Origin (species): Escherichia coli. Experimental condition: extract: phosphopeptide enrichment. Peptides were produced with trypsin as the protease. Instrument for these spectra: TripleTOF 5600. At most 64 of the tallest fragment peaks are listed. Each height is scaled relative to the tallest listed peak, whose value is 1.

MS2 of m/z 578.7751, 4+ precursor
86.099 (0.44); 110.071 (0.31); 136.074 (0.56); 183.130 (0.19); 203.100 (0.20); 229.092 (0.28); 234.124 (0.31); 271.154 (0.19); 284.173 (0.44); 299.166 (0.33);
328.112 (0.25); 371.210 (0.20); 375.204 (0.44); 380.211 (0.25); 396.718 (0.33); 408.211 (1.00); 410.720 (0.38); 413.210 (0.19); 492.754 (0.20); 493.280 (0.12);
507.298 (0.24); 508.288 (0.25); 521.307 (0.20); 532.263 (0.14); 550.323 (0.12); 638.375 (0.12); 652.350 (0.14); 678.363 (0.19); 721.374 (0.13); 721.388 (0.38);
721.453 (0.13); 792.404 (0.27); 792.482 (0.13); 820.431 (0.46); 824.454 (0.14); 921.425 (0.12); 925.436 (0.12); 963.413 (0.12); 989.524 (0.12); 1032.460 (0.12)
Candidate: RNHIGGNAYTEDC[+57.0215]EGIQIHK
Reliability: probable
Molecular formula: C96H150N32O33S
Theoretical neutral mass: 2311.0764 Da
Mass error: -2.2 ppm
Matched intensity: 51%
Bond coverage: 8 of 19
Order not fixed by the main ion series: R1-N2, G5-N7, Y9-D12, E14-I18, H19-K20
Peak annotations: 86.099 -> imm L/I; 110.071 -> imm H; 136.074 -> imm Y; 271.154 -> b2; 284.173 -> y2; 375.204 -> b7^2; 380.211 -> a3; 408.211 -> b3; 410.720 -> b8^2; 492.754 -> y8^2; 508.288 -> y4-NH3; 521.307 -> b4; 820.431 -> b8; 824.454 -> y7